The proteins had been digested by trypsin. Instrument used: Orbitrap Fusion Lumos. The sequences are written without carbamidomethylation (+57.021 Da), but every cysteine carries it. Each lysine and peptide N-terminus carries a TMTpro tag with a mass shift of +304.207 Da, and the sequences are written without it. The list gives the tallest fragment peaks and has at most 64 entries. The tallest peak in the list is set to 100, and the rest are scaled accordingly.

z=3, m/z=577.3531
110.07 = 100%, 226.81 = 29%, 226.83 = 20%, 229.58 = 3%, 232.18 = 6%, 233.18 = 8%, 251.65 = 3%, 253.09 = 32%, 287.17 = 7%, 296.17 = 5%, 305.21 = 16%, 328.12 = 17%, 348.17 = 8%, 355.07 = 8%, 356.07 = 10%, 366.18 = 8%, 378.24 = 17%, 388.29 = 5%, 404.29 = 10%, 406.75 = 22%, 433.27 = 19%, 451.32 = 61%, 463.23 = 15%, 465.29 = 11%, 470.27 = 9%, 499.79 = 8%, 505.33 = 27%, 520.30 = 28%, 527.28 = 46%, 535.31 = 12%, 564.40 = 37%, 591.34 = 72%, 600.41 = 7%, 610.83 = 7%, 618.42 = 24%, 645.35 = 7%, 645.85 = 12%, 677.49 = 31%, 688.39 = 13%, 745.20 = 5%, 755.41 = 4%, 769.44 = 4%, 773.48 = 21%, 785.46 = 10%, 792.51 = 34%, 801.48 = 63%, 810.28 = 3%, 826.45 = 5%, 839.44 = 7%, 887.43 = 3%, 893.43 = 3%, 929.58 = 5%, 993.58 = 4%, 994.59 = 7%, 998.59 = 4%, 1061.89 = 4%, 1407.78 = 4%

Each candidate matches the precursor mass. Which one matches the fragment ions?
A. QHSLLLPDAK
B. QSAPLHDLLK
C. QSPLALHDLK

B
b and y ions matched to peaks: 2 for A, 12 for B and 7 for C.

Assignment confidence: high, 99%
Annotation: 451.32 is y1 +K; 564.40 is y2 +L; 677.49 is y3 +L; 792.51 is y4 +D; 929.58 is y5 +H; 465.29 is y5²⁺; 433.27 is b1 +Q; 520.30 is b2 +S; 591.34 is b3 +A; 688.39 is b4 +P; 801.48 is b5 +L; 527.28 is b7²⁺ +HD; 773.48 is a5; 253.09 is int. HD; 366.18 is int. LHD; 463.23 is int. PLHD; 110.07 is H immonium; 305.21 is intact tag